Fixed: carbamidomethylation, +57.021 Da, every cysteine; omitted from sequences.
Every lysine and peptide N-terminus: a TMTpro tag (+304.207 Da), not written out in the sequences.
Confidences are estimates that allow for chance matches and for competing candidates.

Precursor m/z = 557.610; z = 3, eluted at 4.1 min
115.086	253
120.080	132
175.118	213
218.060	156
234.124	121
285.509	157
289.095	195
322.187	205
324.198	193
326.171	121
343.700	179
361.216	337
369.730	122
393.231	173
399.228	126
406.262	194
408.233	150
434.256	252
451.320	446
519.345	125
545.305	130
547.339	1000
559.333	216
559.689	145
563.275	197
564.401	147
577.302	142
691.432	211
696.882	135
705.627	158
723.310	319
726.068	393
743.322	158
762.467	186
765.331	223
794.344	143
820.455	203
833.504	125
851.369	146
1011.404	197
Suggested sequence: ELICGACSDVSR (99%)
PTMs: only the fixed ones | Chemical formula: C61[13C]7H116N18[15N]2O24S2 | Calculated monoisotopic mass: 1669.8088 Da | Explained intensity: 42% | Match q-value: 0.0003 | Source protein: E3 ubiquitin-protein ligase MYCBP2 (MYCBP2, O75592) | Position in protein: 4572-4583
Peaks accounted for: y1 at 175.118; CGA internal at 289.095; y3 at 361.216; a1 at 406.262; b1 at 434.256; a2 at 519.345; b2 at 547.339; y5 at 563.275; y6 at 723.310; y7 at 794.344; b4 at 820.455; y8 at 851.369; y9 at 1011.404

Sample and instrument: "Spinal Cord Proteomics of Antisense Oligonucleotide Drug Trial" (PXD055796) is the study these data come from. Derived from Homo sapiens. Conditions of this sample: run type: fraction series; material: spinal cord tissue; extract: high-pH reversed-phase peptide fraction; fraction: 62. The protease here was trypsin. Spectra were recorded on Orbitrap Astral using HCD fragmentation.